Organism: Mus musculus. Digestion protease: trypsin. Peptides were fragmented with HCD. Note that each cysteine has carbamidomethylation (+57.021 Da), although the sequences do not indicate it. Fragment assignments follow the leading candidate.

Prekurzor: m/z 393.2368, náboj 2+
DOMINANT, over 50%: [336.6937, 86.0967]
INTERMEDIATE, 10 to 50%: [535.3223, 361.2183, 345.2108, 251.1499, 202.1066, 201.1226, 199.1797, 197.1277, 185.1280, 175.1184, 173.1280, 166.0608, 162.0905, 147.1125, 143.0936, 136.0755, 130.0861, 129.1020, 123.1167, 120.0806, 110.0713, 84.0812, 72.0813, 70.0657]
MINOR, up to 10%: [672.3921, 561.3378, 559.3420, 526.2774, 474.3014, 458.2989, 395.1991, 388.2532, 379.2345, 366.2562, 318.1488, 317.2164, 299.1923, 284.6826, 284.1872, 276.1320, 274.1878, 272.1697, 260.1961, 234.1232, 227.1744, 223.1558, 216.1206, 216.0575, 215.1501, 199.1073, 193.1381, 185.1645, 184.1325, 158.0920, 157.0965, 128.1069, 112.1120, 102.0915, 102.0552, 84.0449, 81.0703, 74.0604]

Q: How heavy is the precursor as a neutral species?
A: Evaluating 2 × (m/z − 1.00728) gives 784.459 Da.

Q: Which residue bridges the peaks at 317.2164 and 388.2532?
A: Delta = 71.0368; match: alanine (A) (residue mass 71.0371).

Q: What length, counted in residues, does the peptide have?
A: Length: 7 residues.

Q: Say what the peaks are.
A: immonium L/I at 86.0967, y6(2+) at 336.6937, y1-18 at 129.1020, y1 at 147.1125, immonium K-17 at 84.0812, y1-17 at 130.0861, immonium H at 110.0713, immonium F at 120.0806, b2 at 251.1499, y5 at 535.3223, a2 at 223.1558, y2 at 260.1961, y4 at 388.2532, y3 at 317.2164, internal FAG at 276.1320, b5 at 526.2774

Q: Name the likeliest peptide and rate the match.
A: IHFAGLK
Estimated confidence: very strong
Lower-ranked matches: none

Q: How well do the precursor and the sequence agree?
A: The calculated m/z equals 393.2371; accordingly, the error equals -0.7 ppm.